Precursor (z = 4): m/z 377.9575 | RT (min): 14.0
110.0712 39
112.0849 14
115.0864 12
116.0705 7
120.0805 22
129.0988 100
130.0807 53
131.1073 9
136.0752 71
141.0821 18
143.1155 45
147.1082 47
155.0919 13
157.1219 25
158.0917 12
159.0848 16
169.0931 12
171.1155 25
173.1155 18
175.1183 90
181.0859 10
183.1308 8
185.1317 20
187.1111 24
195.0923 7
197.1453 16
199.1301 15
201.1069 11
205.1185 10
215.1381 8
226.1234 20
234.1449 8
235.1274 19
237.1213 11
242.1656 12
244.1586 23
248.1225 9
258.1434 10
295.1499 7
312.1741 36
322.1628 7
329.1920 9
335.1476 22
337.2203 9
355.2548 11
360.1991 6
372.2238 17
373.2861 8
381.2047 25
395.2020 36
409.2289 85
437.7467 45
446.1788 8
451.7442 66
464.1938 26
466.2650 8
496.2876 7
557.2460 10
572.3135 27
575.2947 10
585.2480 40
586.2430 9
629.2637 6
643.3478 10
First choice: ERRPSYLPTPHR (strong)
Modifications: none | Error: +0.1 ppm | Bond coverage: 5 of 11 | Source protein: Potassium voltage-gated channel subfamily A member 6 (Kcna6, Q61923) | Location: 507-518 | Organism: Mus musculus | Order not fixed by the main ion series: E1-Y6, P8-T9
Labelled peaks: 175.1183 = y1, 409.2289 = y3, 136.0752 = imm Y, 451.7442 = b7^2, 110.0712 = imm H, 395.2020 = b6^2, 312.1741 = y2, 112.0849 = imm R-NH3, 158.0917 = y1-NH3, 205.1185 = y3^2, 295.1499 = y2-NH3

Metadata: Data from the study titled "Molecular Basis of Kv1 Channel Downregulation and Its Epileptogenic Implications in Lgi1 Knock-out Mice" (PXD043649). Sample origin: Mus musculus. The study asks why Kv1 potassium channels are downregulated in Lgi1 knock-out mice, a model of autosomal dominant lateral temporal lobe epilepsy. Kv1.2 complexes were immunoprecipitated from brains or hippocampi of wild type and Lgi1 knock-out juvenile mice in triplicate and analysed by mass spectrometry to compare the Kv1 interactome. Proteins were proteolysed with trypsin. The spectra were recorded on Q Exactive.